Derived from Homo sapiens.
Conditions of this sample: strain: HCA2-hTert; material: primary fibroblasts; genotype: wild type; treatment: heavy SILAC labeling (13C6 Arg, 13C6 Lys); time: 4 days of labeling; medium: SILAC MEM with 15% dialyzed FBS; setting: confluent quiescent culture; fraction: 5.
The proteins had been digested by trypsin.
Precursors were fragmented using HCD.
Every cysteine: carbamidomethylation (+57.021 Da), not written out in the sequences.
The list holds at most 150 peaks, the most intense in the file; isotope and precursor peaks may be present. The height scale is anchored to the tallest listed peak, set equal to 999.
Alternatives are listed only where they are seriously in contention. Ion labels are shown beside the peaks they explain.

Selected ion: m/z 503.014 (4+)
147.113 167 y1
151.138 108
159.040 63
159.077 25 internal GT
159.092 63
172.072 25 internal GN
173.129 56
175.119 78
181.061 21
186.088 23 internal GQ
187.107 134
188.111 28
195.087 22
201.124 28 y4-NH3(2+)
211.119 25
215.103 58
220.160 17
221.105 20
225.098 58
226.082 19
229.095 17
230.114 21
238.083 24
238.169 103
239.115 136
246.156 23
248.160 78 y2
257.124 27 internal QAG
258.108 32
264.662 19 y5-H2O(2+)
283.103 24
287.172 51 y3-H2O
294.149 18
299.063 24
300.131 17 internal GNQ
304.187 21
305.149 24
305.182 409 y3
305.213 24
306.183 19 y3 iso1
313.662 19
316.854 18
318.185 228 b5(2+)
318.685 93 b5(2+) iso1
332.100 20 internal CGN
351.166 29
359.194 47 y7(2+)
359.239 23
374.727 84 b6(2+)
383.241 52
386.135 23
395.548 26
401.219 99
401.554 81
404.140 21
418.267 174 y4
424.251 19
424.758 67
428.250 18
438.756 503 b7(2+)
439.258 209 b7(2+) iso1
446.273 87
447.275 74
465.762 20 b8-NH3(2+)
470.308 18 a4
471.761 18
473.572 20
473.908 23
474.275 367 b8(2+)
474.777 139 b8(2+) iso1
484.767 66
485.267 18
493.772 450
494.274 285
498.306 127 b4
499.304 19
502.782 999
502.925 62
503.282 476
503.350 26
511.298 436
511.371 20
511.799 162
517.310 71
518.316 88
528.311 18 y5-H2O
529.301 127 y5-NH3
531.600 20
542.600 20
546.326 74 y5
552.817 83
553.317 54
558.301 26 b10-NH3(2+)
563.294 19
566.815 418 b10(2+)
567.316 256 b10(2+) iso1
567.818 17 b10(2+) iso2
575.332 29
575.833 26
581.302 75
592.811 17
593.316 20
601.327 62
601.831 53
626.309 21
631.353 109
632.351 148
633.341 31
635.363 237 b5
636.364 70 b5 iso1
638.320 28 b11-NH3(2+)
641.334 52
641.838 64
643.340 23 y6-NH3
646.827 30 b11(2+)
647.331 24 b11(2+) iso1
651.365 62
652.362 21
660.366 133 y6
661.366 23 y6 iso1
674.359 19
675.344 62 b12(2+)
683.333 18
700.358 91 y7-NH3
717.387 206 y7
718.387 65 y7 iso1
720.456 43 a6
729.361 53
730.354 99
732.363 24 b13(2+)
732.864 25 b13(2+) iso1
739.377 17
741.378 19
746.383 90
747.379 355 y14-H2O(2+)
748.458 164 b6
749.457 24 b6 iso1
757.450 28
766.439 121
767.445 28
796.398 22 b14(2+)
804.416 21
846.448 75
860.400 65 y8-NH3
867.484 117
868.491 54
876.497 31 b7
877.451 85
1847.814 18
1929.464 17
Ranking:
1. REIVHIQAGQCGNQIGTK	99%
Modifications: only the fixed ones
Monoisotopic mass: 2008.0272 Da
From protein: Tubulin beta-6 chain (TUBB6, Q9BUF5)
Residues: 2-19
Protein's organism: Homo sapiens